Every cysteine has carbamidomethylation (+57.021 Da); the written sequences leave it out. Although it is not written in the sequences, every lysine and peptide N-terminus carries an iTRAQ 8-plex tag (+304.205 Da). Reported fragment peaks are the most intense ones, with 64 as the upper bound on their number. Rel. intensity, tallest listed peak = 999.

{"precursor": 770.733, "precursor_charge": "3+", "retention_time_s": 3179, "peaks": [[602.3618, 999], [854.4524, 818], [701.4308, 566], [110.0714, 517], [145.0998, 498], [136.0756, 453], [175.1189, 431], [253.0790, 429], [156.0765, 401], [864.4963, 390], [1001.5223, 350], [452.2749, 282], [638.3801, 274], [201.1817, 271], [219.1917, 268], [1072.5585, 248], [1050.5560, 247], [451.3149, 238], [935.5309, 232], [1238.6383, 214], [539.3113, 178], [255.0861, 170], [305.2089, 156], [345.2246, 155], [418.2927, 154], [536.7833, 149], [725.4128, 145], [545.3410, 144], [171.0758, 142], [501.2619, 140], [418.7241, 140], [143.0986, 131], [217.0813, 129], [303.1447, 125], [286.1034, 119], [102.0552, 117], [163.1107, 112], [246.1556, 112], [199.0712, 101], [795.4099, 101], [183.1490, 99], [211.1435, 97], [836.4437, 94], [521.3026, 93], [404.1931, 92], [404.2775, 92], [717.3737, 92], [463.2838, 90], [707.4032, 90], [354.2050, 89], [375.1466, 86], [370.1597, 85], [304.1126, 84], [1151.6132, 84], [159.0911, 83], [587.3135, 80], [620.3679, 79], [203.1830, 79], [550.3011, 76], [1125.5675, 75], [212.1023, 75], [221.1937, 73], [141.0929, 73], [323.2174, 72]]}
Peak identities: [(175.1189, "y1"), (246.1556, "y2"), (345.2246, "y3"), (545.3410, "y5"), (602.3618, "y6"), (701.4308, "y7"), (864.4963, "y8"), (935.5309, "y9"), (1050.5560, "y10"), (1151.6132, "y11"), (1238.6383, "y12"), (539.3113, "b2"), (638.3801, "b3"), (725.4128, "b4"), (854.4524, "b5"), (1001.5223, "b6"), (1072.5585, "b7"), (521.3026, "b2-H2O"), (620.3679, "b3-H2O"), (707.4032, "b4-H2O"), (836.4437, "b5-H2O"), (199.0712, "int(SE-H2O)"), (217.0813, "int(SE)"), (286.1034, "int(STD-H2O)"), (304.1126, "int(STD)"), (102.0552, "imm(E)"), (136.0756, "imm(Y)")]
Top candidate: FSVSEFASTDAYVGTVVAR
Estimated confidence: high
Modifications: only the fixed ones; Formula: C97[13C]7H160N25[15N]O33; Theoretical neutral mass: 2309.1846 Da; Intensity explained: 54%; Species: Penaeus vannamei; Measured neutral mass: 2309.177 Da

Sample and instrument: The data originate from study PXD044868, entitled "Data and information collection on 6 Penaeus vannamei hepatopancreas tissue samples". The sample was obtained from Penaeus vannamei. The sample: material: hepatopancreas; treatment: white spot syndrome virus infection; time: 12 h post infection. Protease used: trypsin. The measurements were made on Q Exactive HF.